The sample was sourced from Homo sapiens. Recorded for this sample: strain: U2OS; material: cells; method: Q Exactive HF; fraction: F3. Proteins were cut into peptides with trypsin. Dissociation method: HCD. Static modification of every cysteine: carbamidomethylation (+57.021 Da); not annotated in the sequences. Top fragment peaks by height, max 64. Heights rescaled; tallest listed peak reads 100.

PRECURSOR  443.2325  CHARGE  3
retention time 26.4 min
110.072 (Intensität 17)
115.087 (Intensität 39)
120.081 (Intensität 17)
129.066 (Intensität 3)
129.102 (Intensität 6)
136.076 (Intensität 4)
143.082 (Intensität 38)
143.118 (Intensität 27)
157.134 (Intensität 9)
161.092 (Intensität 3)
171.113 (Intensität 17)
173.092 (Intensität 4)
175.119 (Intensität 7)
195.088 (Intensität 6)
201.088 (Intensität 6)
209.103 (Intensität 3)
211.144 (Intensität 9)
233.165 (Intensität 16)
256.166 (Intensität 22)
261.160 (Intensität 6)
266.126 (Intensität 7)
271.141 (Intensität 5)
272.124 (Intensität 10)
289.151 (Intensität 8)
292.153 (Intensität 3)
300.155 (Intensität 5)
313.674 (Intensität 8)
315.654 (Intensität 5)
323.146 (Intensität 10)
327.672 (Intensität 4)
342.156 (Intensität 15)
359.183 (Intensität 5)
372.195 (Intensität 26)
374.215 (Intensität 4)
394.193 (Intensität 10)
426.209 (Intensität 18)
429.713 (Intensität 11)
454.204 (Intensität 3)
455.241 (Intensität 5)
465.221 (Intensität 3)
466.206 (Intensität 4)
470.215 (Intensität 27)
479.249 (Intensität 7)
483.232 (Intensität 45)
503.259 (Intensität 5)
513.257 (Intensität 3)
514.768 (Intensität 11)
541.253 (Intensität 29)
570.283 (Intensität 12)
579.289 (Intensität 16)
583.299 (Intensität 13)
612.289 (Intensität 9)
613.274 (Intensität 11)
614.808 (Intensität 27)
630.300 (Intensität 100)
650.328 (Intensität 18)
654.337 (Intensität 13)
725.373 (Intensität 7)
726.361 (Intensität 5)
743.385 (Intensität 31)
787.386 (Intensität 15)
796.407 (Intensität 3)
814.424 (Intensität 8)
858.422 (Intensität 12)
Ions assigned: 143.118 is a2, 614.808 is y11^2+, 650.328 is y5, 120.081 is immonium F, 171.113 is b2, 110.072 is immonium H, 579.289 is y10^2+, 787.386 is y6, 570.283 is y10-18^2+, 858.422 is y7, 429.713 is y7^2+, 514.768 is y9^2+, 272.124 is internal-AEA, 394.193 is y6^2+, 479.249 is y8^2+, 175.119 is y1, 455.241 is internal-VAHF, 300.155 is b3, 503.259 is y4, 374.215 is y3, 513.257 is b10^2+
Best candidate: VAEAVAHFEAQR
Assignment confidence: 0.99
Not ruled out: none close
Mods: none
Molecular formula: C58H90N18O18
Calculated mass: 1326.6680 Da
Precursor mass error: +5.7 ppm
Backbone bonds with an ion: 11 of 11
Source protein: F-box only protein 46 (FBXO46, Q6PJ61)
Stretches of unproven order: none